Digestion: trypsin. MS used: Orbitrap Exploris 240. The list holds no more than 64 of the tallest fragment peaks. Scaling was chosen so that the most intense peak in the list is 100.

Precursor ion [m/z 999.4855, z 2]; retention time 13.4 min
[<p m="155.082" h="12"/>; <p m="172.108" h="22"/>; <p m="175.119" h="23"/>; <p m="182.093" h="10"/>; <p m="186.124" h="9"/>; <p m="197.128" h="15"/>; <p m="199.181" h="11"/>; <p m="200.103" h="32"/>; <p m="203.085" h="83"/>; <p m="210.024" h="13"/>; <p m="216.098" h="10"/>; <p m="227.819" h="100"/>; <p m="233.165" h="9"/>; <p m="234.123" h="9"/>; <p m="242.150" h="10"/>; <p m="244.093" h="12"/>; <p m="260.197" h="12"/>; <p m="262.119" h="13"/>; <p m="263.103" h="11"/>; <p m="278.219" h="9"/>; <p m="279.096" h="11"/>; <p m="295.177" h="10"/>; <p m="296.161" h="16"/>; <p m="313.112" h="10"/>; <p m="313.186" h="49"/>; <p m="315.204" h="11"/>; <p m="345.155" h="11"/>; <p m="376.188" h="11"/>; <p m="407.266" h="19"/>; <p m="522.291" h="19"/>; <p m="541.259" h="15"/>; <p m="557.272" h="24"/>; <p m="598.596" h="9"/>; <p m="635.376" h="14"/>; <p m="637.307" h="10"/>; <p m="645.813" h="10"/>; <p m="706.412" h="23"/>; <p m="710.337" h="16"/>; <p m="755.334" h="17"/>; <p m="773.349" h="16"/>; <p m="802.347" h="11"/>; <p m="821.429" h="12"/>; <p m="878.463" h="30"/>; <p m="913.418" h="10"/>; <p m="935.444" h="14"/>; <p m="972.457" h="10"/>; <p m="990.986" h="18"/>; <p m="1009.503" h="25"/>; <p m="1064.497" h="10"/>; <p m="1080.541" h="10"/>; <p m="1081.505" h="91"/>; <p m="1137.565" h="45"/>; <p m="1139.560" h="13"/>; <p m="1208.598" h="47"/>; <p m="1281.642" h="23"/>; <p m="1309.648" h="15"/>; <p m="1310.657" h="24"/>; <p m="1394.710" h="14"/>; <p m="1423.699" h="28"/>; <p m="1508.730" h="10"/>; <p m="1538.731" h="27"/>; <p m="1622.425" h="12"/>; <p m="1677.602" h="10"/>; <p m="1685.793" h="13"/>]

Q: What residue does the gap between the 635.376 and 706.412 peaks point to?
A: Difference 71.036, in line with alanine (A) (residue mass 71.037).

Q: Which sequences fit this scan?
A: QALFDNTAGAMGDALDFIK (prob. 0.99)

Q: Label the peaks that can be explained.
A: 172.108 = a2 | 182.093 = b2-H2O | 200.103 = b2 | 203.085 = AM internal | 216.098 = NT internal | 244.093 = GDA internal | 260.197 = y2 | 263.103 = FD internal | 295.177 = b3-H2O | 296.161 = b3-NH3 | 313.186 = b3 | 376.188 = LFD internal | 407.266 = y3 | 522.291 = y4 | 557.272 = b5-H2O | 635.376 = y5 | 706.412 = y6 | 773.349 = b7-NH3 | 878.463 = y8 | 990.986 = prec-NH3^2 | 1009.503 = y9 | 1080.541 = y10 | 1137.565 = y11 | 1208.598 = y12 | 1309.648 = y13 | 1423.699 = y14 | 1538.731 = y15 | 1685.793 = y16